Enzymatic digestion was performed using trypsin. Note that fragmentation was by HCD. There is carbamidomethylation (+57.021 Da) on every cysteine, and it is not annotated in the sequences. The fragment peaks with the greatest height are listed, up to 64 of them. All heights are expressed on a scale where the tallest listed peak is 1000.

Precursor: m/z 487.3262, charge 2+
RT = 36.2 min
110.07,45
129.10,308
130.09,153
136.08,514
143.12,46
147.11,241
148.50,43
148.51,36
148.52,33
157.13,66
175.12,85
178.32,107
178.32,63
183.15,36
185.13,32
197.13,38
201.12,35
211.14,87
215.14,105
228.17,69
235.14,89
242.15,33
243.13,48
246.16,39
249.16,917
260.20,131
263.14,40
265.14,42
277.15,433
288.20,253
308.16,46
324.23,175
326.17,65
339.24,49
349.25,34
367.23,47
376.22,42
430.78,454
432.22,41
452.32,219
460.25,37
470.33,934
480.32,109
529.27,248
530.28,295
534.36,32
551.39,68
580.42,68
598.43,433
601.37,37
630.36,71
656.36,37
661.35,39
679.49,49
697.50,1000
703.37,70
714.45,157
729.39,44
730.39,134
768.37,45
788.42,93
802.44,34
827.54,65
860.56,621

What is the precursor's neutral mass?
972.638 Da, found by subtracting 1.00728 from the m/z and multiplying the difference by 2.

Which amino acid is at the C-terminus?
That is lysine (K).

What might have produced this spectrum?
1) IYVKPLLK | 99%

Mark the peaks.
147.11 -> y(1), 260.20 -> y(2), 470.33 -> y(4), 598.43 -> y(5), 697.50 -> y(6), 349.25 -> y(6)^2+, 860.56 -> y(7), 430.78 -> y(7)^2+, 277.15 -> b(2), 376.22 -> b(3), 601.37 -> b(5), 714.45 -> b(6), 827.54 -> b(7), 129.10 -> y(1)-18, 130.09 -> y(1)-17, 452.32 -> y(4)-18, 249.16 -> a(2), 183.15 -> int. PL-28, 211.14 -> int. PL, 228.17 -> int. VK, 235.14 -> int. YV-28, 263.14 -> int. YV, 324.23 -> int. PLL, 339.24 -> int. KPL, 136.08 -> imm(Y)

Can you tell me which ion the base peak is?
The peak at m/z 697.50 is assigned to y(6), which represents the last 6 residues (VKPLLK), charge 1+.

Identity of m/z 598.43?
At m/z 598.43: y(5), corresponding to the last 5 residues (KPLLK), charge 1+.